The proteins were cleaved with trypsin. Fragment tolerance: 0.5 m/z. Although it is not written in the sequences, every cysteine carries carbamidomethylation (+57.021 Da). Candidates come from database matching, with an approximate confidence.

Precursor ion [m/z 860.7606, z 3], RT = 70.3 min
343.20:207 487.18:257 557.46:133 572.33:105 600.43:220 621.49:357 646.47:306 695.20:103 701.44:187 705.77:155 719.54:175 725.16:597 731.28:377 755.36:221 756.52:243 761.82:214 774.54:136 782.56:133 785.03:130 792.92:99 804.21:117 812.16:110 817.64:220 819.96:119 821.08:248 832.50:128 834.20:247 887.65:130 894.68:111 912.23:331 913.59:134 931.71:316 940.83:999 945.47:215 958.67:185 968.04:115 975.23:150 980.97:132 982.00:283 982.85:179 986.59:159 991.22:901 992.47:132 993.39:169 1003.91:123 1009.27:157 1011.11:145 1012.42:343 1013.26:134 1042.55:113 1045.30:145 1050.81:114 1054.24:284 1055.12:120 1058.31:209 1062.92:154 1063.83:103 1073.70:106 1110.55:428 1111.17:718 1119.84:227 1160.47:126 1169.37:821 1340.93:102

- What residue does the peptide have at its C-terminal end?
  Lysine [K].

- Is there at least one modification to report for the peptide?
  Yes, list cyclisation to pyroglutamate on the N-terminus.

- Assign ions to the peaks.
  {"y3+": 343.20, "y5+": 557.46, "y8+": 913.59, "y9+": 1073.70, "y12++": 705.77, "y13++": 756.52, "y16++": 912.23, "y17++": 940.83, "y18++": 991.22, "y20+++": 731.28, "b4+": 487.18, "b5+": 600.43, "b6+": 701.44, "b18++": 1012.42, "b19++": 1062.92, "b20++": 1119.84, "b21++": 1169.37, "y17-H2O++": 931.71, "b20-H2O++": 1110.55}

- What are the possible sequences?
  (-17.03)-QYDPLTGTPLTHEACDQLTIVPK
Est. probability: 99%
Could also be: none